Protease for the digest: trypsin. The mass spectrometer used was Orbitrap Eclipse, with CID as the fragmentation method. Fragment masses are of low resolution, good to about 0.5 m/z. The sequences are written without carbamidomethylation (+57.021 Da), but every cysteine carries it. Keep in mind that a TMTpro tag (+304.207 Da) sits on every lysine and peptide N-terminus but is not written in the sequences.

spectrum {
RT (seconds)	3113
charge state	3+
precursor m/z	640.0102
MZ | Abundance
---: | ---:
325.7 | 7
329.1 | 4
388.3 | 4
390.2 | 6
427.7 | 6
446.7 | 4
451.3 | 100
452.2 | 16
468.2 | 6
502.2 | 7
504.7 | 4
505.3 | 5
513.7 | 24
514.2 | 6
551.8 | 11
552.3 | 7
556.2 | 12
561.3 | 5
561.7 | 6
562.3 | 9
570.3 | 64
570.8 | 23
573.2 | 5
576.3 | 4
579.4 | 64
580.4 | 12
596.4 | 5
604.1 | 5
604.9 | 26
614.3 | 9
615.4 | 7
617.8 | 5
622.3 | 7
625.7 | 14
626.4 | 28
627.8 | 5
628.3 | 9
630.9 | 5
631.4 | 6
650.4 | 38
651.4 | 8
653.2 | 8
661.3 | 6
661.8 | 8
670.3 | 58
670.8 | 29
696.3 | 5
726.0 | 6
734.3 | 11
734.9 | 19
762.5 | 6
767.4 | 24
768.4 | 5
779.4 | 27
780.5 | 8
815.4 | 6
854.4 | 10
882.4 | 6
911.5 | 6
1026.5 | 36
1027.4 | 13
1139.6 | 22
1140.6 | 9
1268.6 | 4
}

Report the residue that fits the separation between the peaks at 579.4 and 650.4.
Taking the difference yields 71.0, in agreement with alanine (A), residue mass 71.0.

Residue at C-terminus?
K = lysine.

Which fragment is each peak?
325.7: y3 2+ | 390.2: y4 2+ | 446.7: y5 2+ | 451.3: y1 | 452.2: y1 isotope | 468.2: b1 | 513.7: b7 2+ | 570.3: b8 2+ | 576.3: y8 2+ | 579.4: y2 | 580.4: y2 isotope | 625.7: b9-H2O 2+ | 650.4: y3 | 651.4: y3 isotope | 661.8: b10-H2O 2+ or b10-NH3 2+ | 670.3: b10 2+ | 696.3: b3 | 734.3: b11 2+ | 762.5: y4-NH3 | 767.4: b4 | 768.4: b4 isotope | 779.4: y4 | 780.5: y4 isotope | 854.4: b5 | 911.5: b6 | 1026.5: b7 | 1027.4: b7 isotope | 1139.6: b8 | 1140.6: b8 isotope | 1268.6: b9

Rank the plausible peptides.
YNNASGDIEAQK
Assignment confidence: firm, 99%
Other possibilities: none in contention

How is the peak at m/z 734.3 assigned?
The signal at m/z 734.3 corresponds to b11 2+, namely the first 11 residues (YNNASGDIEAQ), charge 2+.